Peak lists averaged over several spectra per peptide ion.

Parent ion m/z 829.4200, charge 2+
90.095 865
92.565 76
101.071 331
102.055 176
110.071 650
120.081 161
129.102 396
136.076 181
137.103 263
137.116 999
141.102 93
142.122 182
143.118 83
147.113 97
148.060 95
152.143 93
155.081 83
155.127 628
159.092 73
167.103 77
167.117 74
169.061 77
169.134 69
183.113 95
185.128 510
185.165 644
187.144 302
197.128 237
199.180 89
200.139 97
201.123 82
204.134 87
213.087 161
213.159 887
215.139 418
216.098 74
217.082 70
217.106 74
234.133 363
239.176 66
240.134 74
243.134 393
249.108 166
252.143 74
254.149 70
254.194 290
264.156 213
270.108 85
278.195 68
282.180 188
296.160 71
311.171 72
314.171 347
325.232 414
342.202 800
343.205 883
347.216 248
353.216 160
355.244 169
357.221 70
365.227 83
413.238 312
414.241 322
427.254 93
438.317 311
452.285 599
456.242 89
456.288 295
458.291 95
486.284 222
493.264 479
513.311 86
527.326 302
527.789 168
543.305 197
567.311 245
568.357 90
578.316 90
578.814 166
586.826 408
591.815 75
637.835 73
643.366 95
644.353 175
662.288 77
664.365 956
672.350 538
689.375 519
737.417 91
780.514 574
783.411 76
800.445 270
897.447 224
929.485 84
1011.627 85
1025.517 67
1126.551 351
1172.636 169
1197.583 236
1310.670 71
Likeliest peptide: DK(cam)LATQC(cam)GLDVAPR(cam), uncertain; or D(cam)KLATQC(cam)GLDVAPR(cam), outside chance
Too few site-determining ions to place the modification firmly.
Explained peaks (first sequence): 414.241 b3 | 101.071 Q immonium

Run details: The sample is from Escherichia coli. Fragmentation technique: HCD.